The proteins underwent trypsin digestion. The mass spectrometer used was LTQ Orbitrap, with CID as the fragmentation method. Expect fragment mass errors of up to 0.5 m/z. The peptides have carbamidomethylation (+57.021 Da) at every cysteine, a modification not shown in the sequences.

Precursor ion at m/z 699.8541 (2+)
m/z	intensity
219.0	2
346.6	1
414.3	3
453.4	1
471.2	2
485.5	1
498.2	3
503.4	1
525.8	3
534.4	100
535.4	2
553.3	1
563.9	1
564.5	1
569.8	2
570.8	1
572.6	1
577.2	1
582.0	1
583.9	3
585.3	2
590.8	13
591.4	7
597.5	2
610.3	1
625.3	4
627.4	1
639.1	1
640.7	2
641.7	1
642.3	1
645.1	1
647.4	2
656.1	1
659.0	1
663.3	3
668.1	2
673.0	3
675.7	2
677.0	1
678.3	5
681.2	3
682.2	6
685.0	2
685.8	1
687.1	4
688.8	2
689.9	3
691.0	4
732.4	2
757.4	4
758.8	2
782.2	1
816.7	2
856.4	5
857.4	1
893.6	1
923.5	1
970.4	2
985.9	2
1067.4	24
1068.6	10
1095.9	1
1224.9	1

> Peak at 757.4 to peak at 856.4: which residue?
The distance between the peaks is 99.0, which fits the residue mass of valine (V), 99.1.

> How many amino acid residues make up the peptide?
A total of 12 residues.

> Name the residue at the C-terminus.
R, arginine.

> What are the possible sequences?
FAIPNVCVGHER
ID confidence: almost certain
Next best: none

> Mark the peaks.
  498.2 y4
  534.4 y9++
  590.8 y10++
  625.3 b6-NH3
  691.0 precursor-H2O++
  757.4 y6
  856.4 y7
  857.4 y7 isotope
  1067.4 y9
  1068.6 y9 isotope

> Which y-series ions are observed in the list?
y4, y6, y7, y9 and y10.

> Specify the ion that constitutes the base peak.
mz=534.4; ion=y9++; description=the last 9 residues (PNVCVGHER), charge 2+